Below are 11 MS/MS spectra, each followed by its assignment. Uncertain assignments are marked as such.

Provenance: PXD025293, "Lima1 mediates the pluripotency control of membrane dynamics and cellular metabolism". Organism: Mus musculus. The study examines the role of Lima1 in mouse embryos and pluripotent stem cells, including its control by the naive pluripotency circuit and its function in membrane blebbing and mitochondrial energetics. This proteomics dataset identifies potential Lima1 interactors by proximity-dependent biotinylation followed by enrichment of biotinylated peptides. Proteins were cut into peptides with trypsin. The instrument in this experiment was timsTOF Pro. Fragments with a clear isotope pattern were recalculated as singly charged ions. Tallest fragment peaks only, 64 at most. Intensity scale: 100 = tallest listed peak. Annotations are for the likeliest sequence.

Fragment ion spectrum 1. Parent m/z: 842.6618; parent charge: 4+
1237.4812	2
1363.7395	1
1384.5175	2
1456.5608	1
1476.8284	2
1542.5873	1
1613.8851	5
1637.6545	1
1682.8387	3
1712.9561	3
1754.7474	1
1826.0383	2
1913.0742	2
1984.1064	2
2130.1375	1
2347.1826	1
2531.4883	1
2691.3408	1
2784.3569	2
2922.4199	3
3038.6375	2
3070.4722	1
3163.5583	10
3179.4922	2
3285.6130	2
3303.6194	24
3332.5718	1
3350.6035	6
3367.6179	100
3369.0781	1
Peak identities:
- parent, 3367.62
- y_13, 1613.89
- y_14, 1712.96
- y_25, 2922.42
- y_16, 1913.07
- y_12, 1476.83
- y_17, 1984.11
- y_15, 1826.04
- y_27-H2O, 3179.49
- b_11, 1237.48
- b_12, 1384.52
- y_11, 1363.74
- b_16, 1754.75
- b_15-H2O, 1637.65
- b_14, 1542.59
Ranking: {"GLQM[+15.9949]HGQHDGC[+57.0215]M[+15.9949]ASLVHLAFQIYEALRPR": "good, 90%"}
Chemical formula: C145H227N45O42S3; Theoretical neutral mass: 3366.6172 Da; Intensity explained: 69%; Precursor neutral mass: 3366.618 Da

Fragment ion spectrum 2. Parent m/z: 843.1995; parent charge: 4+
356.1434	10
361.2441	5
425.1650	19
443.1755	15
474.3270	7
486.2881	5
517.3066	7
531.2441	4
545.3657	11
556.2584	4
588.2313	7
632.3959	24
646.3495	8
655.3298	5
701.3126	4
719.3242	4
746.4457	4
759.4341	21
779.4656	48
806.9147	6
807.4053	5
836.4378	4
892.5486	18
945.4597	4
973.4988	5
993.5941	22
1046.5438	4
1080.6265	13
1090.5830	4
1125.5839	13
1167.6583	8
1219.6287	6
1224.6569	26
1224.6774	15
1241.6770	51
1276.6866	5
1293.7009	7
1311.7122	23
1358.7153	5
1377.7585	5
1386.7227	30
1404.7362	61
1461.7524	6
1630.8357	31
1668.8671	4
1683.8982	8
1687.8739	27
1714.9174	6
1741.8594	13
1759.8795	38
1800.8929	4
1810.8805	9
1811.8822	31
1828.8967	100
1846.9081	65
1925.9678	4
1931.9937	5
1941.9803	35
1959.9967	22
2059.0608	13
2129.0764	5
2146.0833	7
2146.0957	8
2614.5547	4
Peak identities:
- b_15-H2O, 1828.90
- b_15, 1846.91
- b_11, 1404.74
- b_10, 1241.68
- y_7, 779.47
- b_14, 1759.88
- b_16-H2O, 1941.98
- b_13, 1630.84
- b_11-H2O, 1386.72
- b_10-NH3, 1224.66
- y_6, 632.40
- y_13, 1311.71
- b_16, 1960.00
- y_9, 993.59
- y_8, 892.55
- y_12, 1224.68
- int. PEES, 443.18
- b_14-H2O, 1741.86
- b_17, 2059.06
- b_9-NH3, 1125.58
- y_10, 1080.63
- y_5, 545.37
- int. PEE, 356.14
- y_11, 1167.66
- b_18, 2146.10
- y_4, 474.33
- y_13-H2O, 1293.70
- b_13-H2O++, 806.91
- int. PEESLV, 655.33
- y_3, 361.24
- b_13-NH3++, 807.41
- a_16, 1931.99
- int. PEESL, 556.26
Ranking: {"QHYLRPSLFVYPEESLVSGSSTLFSALLTK": "firm, 99%"}
Chemical formula: C156H241N37O46; Theoretical neutral mass: 3368.7656 Da; Intensity explained: 76%; Precursor neutral mass: 3368.769 Da

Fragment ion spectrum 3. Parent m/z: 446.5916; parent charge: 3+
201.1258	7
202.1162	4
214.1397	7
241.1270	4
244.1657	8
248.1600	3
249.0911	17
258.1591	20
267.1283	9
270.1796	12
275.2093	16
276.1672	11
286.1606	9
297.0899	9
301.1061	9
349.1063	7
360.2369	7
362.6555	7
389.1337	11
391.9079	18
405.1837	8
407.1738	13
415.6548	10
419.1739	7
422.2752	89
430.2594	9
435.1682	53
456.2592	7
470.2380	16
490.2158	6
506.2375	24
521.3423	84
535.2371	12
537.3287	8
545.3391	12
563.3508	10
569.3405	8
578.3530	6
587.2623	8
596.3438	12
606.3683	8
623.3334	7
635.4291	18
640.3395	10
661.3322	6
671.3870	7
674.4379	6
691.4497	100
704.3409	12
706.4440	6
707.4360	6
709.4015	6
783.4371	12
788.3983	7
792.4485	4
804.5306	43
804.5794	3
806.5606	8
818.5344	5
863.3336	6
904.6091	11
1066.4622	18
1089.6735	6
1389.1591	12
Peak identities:
- y_6, 691.45
- y_3, 422.28
- y_4, 521.34
- b_3, 435.17
- y_7, 804.53
- b_2, 249.09
- y_2, 275.21
- b_4-CH4SO, 470.24
- a_3, 407.17
- y_9++, 545.34
- b_6, 704.34
- int. VIG, 270.18
- int. FK, 276.17
- b_6-CH4SO, 640.34
- int. WVIG, 456.26
- y_9, 1089.67
Ranking: {"TM[+15.9949]WVIGLVFKK": "firm, 99%"}
Chemical formula: C65H104N14O14S; Theoretical neutral mass: 1336.7577 Da; Intensity explained: 54%; Precursor neutral mass: 1336.753 Da

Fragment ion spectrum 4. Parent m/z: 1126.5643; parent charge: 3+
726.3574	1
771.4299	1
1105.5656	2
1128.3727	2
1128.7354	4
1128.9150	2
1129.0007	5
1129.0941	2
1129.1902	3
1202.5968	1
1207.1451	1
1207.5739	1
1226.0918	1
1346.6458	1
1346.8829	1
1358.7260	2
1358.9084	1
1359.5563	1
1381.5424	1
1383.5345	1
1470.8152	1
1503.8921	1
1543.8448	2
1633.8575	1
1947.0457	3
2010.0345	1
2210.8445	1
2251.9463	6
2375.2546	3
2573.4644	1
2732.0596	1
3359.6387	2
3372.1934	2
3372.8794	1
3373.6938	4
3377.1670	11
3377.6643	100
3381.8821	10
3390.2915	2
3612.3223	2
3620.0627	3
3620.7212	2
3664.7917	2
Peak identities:
- parent, 3377.66
- b_17, 1947.05
- y_18-H2O, 2010.03
- b_14, 1633.86
Ranking: {"HDLINQLQHNHALVTLVAENLATYM[+15.9949]ESMR": "speculative, 35%", "HDLINQLQHNHALVTLVAENLATYMESM[+15.9949]R": "speculative, 25%"}
The peaks do not settle the modification site.
Precursor neutral mass: 3376.671 Da

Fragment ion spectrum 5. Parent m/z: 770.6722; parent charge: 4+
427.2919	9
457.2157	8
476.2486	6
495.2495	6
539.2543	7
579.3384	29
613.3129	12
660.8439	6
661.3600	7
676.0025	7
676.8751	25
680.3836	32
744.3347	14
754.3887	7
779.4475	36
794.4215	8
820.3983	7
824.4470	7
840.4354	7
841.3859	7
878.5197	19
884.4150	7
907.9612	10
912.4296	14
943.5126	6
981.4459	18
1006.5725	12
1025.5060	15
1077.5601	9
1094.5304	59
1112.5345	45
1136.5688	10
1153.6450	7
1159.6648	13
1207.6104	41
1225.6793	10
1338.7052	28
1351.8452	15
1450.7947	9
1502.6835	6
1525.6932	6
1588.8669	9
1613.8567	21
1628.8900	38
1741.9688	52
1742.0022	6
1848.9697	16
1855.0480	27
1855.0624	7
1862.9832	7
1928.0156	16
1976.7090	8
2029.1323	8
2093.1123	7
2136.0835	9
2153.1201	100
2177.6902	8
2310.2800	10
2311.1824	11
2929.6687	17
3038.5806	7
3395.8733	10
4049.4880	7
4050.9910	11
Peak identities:
- b_11-H2O, 1094.53
- y_15, 1741.97
- b_11, 1112.53
- b_12-H2O, 1207.61
- y_14, 1628.89
- y_7, 779.45
- y_6, 680.38
- y_5, 579.34
- b_13, 1338.71
- y_12++, 676.88
- y_8, 878.52
- b_10, 1025.51
- b_7, 744.33
- b_9, 912.43
- y_21-H2O++, 1159.66
- y_9, 1006.57
- b_12++, 613.31
- int. LSIL, 427.29
- b_8, 841.39
- y_10, 1153.65
- y_16, 1855.06
- int. YIQA, 476.25
- b_13-H2O++, 660.84
Ranking: {"M[+15.9949]ADPAKNPALSILLYIQAFQVVTPHLGR": "firm, 99%"}
Chemical formula: C141H227N37O38S; Theoretical neutral mass: 3078.6688 Da; Intensity explained: 52%; Precursor neutral mass: 3078.660 Da

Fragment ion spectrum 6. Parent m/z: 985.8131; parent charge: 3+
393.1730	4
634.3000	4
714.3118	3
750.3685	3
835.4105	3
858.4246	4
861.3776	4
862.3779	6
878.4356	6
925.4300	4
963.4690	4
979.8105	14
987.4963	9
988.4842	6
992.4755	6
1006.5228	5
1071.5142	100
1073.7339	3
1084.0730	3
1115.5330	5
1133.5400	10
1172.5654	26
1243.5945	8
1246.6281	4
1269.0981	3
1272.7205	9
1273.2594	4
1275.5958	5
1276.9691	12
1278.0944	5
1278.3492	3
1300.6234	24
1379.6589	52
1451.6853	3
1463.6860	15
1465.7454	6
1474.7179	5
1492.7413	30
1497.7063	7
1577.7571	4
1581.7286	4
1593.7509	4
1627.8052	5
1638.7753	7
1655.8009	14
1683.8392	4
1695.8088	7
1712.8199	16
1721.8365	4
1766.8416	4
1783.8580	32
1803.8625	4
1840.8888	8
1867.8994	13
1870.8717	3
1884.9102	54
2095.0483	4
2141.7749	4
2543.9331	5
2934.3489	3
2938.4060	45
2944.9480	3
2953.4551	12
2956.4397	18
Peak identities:
- y_8, 1071.51
- b_17, 1884.91
- b_12, 1379.66
- b_16, 1783.86
- b_13, 1492.74
- y_9, 1172.57
- y_11, 1300.62
- b_15, 1712.82
- y_12, 1463.69
- parent-H2O+++, 979.81
- b_14, 1655.80
- b_17-NH3, 1867.90
- b_10-H2O, 1133.54
- y_10, 1243.59
- b_14-NH3, 1638.78
- b_15-NH3, 1695.81
- a_14, 1627.81
- b_13-H2O, 1474.72
- b_19, 2095.05
- b_8, 963.47
- b_11-H2O, 1246.63
- int. YGAT, 393.17
- b_16-NH3, 1766.84
- y_6, 861.38
- y_5, 714.31
Ranking: {"NWPHVDTLSTLDLYGATPIFM[+15.9949]EQYK": "good, 90%"}
Chemical formula: C136H199N31O41S; Theoretical neutral mass: 2954.4160 Da; Intensity explained: 64%; Precursor neutral mass: 2954.417 Da

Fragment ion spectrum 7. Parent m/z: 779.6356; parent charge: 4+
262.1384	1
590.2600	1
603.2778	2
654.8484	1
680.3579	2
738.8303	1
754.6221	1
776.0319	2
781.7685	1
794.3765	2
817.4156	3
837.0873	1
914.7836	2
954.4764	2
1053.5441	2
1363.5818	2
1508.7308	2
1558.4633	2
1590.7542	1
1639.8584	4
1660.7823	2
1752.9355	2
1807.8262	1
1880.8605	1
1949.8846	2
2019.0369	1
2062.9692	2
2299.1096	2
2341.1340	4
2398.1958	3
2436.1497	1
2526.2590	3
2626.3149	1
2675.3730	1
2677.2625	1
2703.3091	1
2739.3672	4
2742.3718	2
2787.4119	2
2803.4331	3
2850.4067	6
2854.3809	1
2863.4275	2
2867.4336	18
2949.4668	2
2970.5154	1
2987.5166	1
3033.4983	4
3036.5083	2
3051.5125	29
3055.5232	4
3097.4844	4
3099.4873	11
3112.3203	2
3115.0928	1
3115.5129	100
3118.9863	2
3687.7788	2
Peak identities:
- parent, 3115.51
- y_25, 2867.43
- y_25-NH3, 2850.41
- y_15, 1639.86
- y_24, 2739.37
- y_22, 2526.26
- y_7, 817.42
- y_25-CH4SO, 2803.43
- y_21, 2398.20
- y_6, 680.36
- b_11, 1363.58
- y_8, 954.48
- y_9, 1053.54
- b_17, 1949.88
- b_20, 2299.11
- b_14, 1660.78
- y_16, 1752.94
- b_15+++, 603.28
- b_18, 2062.97
- b_12++, 738.83
- b_5, 590.26
- y_2, 262.14
- y_24-CH4SO, 2675.37
- y_18, 2019.04
- b_21, 2436.15
- y_12++, 654.85
- b_25, 2854.38
- b_15, 1807.83
Ranking: {"TM[+15.9949]QNVQNHQHEIIAM[+15.9949]AALVHHSFALDK": "firm, 99%"}
Chemical formula: C134H211N41O41S2; Theoretical neutral mass: 3114.5128 Da; Intensity explained: 65%; Precursor neutral mass: 3114.513 Da

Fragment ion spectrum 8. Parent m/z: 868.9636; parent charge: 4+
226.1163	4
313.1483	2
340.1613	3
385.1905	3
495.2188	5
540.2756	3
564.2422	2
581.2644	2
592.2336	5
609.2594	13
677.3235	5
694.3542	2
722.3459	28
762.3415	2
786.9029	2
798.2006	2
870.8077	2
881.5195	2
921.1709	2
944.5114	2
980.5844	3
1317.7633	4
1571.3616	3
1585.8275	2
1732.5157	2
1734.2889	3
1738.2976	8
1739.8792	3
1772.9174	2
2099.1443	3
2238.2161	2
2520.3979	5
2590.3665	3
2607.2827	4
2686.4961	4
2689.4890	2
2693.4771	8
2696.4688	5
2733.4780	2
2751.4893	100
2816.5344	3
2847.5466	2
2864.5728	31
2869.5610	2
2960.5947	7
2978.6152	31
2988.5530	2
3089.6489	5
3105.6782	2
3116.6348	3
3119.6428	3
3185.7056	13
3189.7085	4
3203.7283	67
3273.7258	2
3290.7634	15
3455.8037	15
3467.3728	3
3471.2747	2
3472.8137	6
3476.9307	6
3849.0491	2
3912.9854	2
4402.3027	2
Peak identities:
- y_26, 2751.49
- y_30, 3203.73
- y_27, 2864.57
- y_28, 2978.62
- b_7, 722.35
- y_31, 3290.76
- b_6, 609.26
- y_30-H2O, 3185.71
- y_28-H2O, 2960.59
- parent, 3472.81
- y_29-NH3, 3089.65
- b_6-NH3, 592.23
- y_23, 2520.40
- b_5, 495.22
- int. PQ, 226.12
- y_12, 1317.76
- int. PQN, 340.16
- y_9, 980.58
- a_6, 581.26
- y_31-NH3, 3273.73
- y_27-NH3, 2847.55
- y_8, 881.52
- int. SPQ, 313.15
- b_8-NH3, 762.34
- a_7, 694.35
- y_26-H2O, 2733.48
Ranking: {"[-17.0265]-QASPQNLGSSGLLHPQM[+15.9949]SPLLHSLVGQHILSVK": "good, 90%"}
Chemical formula: C153H250N44O46S; Theoretical neutral mass: 3471.8297 Da; Intensity explained: 74%; Precursor neutral mass: 3471.825 Da

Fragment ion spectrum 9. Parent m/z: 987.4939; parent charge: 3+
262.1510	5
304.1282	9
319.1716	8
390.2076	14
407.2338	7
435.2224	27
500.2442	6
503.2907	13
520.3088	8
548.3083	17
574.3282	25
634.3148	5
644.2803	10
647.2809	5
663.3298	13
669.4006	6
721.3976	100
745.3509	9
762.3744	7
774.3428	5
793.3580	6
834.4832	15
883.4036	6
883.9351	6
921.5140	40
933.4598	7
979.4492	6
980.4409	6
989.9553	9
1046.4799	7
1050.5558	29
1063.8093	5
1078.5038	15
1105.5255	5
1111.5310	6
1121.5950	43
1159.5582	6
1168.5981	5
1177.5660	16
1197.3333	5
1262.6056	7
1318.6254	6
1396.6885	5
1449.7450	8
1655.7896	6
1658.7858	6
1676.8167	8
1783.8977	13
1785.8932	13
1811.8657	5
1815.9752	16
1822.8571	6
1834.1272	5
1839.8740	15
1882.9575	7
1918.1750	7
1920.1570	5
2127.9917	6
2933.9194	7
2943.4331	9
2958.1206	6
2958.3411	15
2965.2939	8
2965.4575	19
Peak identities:
- y_7, 721.40
- y_11, 1121.60
- y_9, 921.51
- y_10, 1050.56
- b_4, 435.22
- y_6, 574.33
- b_5, 548.31
- b_11, 1177.57
- b_10, 1078.50
- b_17, 1839.87
- y_8, 834.48
- y_4, 390.21
- y_5, 503.29
- y_17, 1783.90
- b_6, 663.33
- b_3-H2O, 304.13
- a_5, 520.31
- b_16, 1676.82
- y_3, 319.17
- y_18, 1882.96
- b_11-H2O, 1159.56
- y_17-NH3++, 883.94
- b_13-NH3, 1318.63
- b_17-NH3, 1822.86
- b_16-H2O, 1658.79
- y_12-NH3++, 634.31
- y_2, 262.15
Ranking: {"YSAIIDSDNVVTGLNNYAESIFALAGSR": "firm, 99%"}
Chemical formula: C130H202N34O45; Theoretical neutral mass: 2959.4563 Da; Intensity explained: 63%; Precursor neutral mass: 2959.460 Da

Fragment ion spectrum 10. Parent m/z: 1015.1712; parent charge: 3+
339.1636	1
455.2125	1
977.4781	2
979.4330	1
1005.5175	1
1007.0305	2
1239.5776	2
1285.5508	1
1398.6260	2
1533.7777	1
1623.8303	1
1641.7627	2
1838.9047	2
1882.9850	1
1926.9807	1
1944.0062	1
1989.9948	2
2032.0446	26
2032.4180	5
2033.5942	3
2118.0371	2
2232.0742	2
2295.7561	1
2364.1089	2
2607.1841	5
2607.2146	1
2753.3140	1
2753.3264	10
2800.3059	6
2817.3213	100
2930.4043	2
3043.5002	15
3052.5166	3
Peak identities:
- y_24, 2817.32
- parent, 3043.50
- y_24-CH4SO, 2753.33
- y_24-NH3, 2800.31
- y_22, 2607.18
- y_21++, 1239.58
- y_25+++, 977.48
- y_25, 2930.40
- y_19, 2232.07
- y_18, 2118.04
- int. PLED, 455.21
- y_8, 979.43
Ranking: {"IIPLEDMNEFTAHILEVVNSHM[+15.9949]M[+15.9949]LSK": "good, 90%"}
Chemical formula: C133H215N33O42S3; Theoretical neutral mass: 3042.4865 Da; Intensity explained: 71%; Precursor neutral mass: 3042.492 Da

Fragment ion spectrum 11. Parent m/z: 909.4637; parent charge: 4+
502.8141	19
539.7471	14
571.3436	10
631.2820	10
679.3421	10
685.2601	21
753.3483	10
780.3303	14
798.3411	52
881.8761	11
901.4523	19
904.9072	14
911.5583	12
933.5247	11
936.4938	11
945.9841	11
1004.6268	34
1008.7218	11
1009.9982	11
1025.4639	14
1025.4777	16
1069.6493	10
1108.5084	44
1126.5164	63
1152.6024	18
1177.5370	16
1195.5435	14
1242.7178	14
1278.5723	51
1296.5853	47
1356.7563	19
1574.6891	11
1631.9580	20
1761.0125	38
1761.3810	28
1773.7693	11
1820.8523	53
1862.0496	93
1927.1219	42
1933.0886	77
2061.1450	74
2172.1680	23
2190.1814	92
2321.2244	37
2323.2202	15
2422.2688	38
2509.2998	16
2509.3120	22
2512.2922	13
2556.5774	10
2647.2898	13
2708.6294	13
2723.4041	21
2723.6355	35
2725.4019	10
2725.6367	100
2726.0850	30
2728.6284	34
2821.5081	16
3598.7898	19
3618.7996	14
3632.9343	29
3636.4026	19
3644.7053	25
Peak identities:
- y_17, 1862.05
- y_20, 2190.18
- y_18, 1933.09
- y_19, 2061.15
- b_10, 1126.52
- b_7, 798.34
- b_12-H2O, 1296.59
- b_10-H2O, 1108.51
- y_16, 1761.01
- y_22, 2422.27
- y_21, 2321.22
- y_10, 1004.63
- y_20-H2O, 2172.17
- y_23, 2509.31
- b_6, 685.26
- y_15, 1631.96
- y_10++, 502.81
- y_21-NH3++, 1152.60
- b_9, 1025.48
- b_7-H2O, 780.33
- y_12, 1242.72
- b_11-H2O, 1195.54
- b_14, 1574.69
- b_16, 1773.77
- y_11++, 571.34
Ranking: {"EHAM[+15.9949]EALLNTSTMEQATEYLLTHPPPIIGGVVR": "good, 90%"}
Chemical formula: C159H256N42O51S2; Theoretical neutral mass: 3633.8171 Da; Intensity explained: 52%; Precursor neutral mass: 3633.826 Da